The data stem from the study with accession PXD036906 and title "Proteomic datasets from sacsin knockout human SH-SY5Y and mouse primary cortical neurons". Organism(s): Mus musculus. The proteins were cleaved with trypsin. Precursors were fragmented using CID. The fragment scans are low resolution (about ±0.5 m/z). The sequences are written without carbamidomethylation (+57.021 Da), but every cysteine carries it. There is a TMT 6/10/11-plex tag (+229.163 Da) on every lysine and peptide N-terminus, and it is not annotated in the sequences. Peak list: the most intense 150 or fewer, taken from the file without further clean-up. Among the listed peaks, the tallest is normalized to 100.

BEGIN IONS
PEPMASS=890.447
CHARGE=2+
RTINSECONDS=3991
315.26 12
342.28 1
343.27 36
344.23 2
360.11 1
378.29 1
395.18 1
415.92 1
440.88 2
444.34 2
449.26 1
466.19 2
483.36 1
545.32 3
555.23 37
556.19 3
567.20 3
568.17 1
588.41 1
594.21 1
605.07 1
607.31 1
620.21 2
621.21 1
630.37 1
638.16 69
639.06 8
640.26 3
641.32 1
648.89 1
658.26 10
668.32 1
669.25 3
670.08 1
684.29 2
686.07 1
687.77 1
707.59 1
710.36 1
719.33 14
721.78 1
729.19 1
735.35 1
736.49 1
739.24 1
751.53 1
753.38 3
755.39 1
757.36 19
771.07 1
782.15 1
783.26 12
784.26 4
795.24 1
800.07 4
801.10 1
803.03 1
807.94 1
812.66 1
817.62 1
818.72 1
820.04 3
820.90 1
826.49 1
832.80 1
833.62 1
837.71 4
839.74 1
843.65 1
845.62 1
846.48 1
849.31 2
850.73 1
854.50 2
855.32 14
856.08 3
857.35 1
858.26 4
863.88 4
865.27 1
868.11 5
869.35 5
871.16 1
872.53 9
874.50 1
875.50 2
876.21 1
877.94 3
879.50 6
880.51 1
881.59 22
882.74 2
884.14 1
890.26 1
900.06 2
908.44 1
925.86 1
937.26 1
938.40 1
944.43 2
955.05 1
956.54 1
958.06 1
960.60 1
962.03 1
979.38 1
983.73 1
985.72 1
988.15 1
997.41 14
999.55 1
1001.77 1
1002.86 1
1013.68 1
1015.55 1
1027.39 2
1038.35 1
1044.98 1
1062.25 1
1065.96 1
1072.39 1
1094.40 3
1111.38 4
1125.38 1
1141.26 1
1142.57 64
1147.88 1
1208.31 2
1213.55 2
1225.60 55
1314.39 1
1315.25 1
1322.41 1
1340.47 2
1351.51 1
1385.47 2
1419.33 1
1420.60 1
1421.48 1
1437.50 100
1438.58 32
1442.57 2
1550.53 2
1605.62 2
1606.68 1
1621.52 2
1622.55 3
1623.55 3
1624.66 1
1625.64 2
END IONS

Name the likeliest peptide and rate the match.
IPDNNPFDATAGYR [99%]

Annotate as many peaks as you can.
466.19 -> y4 | 567.20 -> y5 | 638.16 -> y6 | 753.38 -> y7 | 997.41 -> y9 | 1111.38 -> y10 | 1225.60 -> y11 | 1437.50 -> y13 | 719.33 -> y13++ | 343.27 -> b1 | 555.23 -> b3 | 669.25 -> b4 | 783.26 -> b5 | 1142.57 -> b8 | 1213.55 -> b9 | 1605.62 -> b13 | 620.21 -> y6-H2O | 1094.40 -> y10-NH3 | 315.26 -> a1 | 881.59 -> precursor-H2O++ | 568.17 -> y5 isotope | 621.21 -> y6-H2O isotope | 639.06 -> y6 isotope | 670.08 -> b4 isotope | 784.26 -> b5 isotope | 1438.58 -> y13 isotope | 1606.68 -> b13 isotope

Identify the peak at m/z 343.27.
The peak at m/z 343.27 belongs to b1, i.e. the first residue (I), charge 1+.

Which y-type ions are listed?
y4, y5, y6, y7, y9, y10, y11 and y13.

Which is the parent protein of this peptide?
Rab11 family-interacting protein 2 (Rab11fip2, G3XA57), residues 436 to 449.